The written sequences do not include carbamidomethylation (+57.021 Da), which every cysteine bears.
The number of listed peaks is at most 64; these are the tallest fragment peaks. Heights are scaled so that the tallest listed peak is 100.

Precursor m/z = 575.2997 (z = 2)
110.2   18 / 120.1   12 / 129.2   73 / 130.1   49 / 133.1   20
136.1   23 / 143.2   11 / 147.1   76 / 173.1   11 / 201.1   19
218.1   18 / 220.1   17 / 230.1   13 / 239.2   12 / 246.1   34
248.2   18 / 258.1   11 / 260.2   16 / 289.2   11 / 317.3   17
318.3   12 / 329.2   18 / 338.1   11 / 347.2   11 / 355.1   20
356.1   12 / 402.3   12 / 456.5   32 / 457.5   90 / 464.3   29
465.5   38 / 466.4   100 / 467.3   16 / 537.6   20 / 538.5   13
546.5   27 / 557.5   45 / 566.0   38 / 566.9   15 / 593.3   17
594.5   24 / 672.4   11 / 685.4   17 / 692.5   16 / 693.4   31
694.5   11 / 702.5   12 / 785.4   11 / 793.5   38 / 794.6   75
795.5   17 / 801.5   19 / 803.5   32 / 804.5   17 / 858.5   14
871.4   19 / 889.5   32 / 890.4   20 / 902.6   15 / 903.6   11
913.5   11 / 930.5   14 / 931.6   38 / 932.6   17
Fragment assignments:
147.1	y1
218.1	y2
289.2	y3
402.3	y4
702.5	y7
803.5	y8
902.6	y9
248.2	b2
347.2	b3
129.2	y1-18
201.1	y2-17
685.4	y7-17
785.4	y8-18
230.1	b2-18
329.2	b3-18
133.1	a1
220.1	a2
566.0	parent-18^2
804.5	y8+i
903.6	y9+i
Match: CSVTNSVIAAK - secure
Modified residues: only the fixed ones | Monoisotopic mass: 1148.5860 Da | Precursor mass error: -1.0 ppm | Order taken from the database: C1-S2, N5-V7

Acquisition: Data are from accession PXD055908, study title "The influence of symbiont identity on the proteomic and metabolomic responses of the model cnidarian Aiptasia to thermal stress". The sample analysed here came from Exaiptasia diaphana. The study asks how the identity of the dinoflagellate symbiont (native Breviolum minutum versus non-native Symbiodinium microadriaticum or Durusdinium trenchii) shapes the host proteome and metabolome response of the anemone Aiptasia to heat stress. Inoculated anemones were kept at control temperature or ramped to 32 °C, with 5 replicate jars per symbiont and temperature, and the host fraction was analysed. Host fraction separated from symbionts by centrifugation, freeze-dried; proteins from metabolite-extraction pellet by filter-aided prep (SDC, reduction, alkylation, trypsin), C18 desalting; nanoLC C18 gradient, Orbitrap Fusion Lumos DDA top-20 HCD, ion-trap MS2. Sample details: material: host tissue fraction (symbionts removed). Peptides were generated by digestion with trypsin. MS/MS on Orbitrap Fusion Lumos, fragmentation by HCD. Fragment m/z values are accurate only to about 0.5.